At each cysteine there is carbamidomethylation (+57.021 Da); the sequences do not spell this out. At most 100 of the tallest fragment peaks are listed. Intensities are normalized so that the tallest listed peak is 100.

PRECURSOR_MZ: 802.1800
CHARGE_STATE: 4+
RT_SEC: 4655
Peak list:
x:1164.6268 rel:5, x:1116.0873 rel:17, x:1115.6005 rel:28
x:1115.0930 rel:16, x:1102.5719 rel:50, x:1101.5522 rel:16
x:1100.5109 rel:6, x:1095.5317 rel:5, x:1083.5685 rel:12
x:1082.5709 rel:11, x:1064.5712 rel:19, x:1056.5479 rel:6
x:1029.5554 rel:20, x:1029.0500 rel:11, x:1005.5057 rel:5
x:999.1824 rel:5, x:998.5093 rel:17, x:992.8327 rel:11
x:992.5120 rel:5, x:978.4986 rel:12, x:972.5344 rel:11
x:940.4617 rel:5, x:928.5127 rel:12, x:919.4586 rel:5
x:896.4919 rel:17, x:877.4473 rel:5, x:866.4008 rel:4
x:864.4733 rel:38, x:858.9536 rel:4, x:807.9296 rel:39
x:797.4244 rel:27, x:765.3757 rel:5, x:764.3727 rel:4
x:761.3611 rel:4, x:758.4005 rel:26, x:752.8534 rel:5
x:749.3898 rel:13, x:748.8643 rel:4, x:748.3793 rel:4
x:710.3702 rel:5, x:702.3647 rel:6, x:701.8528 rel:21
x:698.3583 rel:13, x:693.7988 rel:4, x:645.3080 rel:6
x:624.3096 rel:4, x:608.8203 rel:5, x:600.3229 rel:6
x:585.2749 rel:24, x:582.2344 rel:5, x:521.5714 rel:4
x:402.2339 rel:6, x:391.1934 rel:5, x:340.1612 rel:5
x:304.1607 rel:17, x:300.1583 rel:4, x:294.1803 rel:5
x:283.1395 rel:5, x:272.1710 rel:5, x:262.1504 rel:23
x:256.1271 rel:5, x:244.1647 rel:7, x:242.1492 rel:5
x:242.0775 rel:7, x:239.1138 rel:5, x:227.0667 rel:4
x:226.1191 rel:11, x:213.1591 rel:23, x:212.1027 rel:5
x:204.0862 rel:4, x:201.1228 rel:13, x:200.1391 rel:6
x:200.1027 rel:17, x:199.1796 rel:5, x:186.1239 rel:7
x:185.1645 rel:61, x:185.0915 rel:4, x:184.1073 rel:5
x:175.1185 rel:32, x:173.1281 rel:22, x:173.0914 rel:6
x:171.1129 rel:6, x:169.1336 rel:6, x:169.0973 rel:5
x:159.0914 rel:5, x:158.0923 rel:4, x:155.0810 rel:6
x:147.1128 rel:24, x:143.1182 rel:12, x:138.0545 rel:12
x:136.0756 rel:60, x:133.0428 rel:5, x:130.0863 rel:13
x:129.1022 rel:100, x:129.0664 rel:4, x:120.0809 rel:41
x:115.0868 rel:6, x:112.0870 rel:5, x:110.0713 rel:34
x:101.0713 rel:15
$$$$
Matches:
1. IVSGKDYNVTANSKLVIITAGARQQEGESR with an M+1 precursor (confidence 0.90)
Calculated monoisotopic mass: 3203.6899 Da
Backbone bonds with an ion: 14 of 29
Protein's organism: Homo sapiens
Observed mass: 3204.691 Da (M+1 peak)
Residues whose order the peaks leave open: I1-V2, S3-N8, N12-S13, T19-G27
Marked peaks: 101.0713 imm. Q; 112.0870 imm. R-NH3; 136.0756 imm. Y; 158.0923 y1-NH3; 175.1185 y1; 185.1645 a2; 200.1027 int(AGA); 213.1591 b2; 262.1504 y2; 391.1934 y3; 645.3080 y12++; 701.8528 y13++; 749.3898 y14-H2O++; 758.4005 y14++; 797.4244 p-H2O++++; 807.9296 y15++; 864.4733 y16++; 877.4473 b8; 928.5127 y17++; 1029.0500 y19++; 1029.5554 y19++ 13C; 1064.5712 y20++; 1100.5109 y10-NH3; 1115.0930 y21++; 1115.6005 y21++ 13C; 1164.6268 y22++

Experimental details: The sample material stems from Homo sapiens. Protein digestion was performed with trypsin. Fragmentation technique: HCD.